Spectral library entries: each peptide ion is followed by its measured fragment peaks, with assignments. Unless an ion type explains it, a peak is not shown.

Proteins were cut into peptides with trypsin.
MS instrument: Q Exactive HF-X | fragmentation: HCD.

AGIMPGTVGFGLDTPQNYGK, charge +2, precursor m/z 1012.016
129.104 / 9% y1-H2O,
136.077 / 8% imm. Y,
147.115 / 9% y1,
204.137 / 18% y2,
214.157 / 8% a3,
238.121 / 8% internal-PGT-H2O,
242.153 / 100% b3,
256.132 / 12% internal-PGT,
345.199 / 10% a4,
355.202 / 12% internal-PGTV,
367.202 / 11% y3,
373.194 / 9% b4,
481.244 / 10% y4,
706.361 / 43% y6,
709.378 / 9% b8-H2O,
727.390 / 8% b8,
807.409 / 28% y7,
816.915 / 15% y16-H2O²⁺,
825.920 / 82% y16²⁺,
891.443 / 18% y17²⁺,
922.441 / 17% y8,
1035.518 / 8% y9,
1092.545 / 31% y10,
1239.613 / 11% y11,
1296.637 / 50% y12,
1395.708 / 16% y13,
1650.832 / 44% y16
P(correct): 99%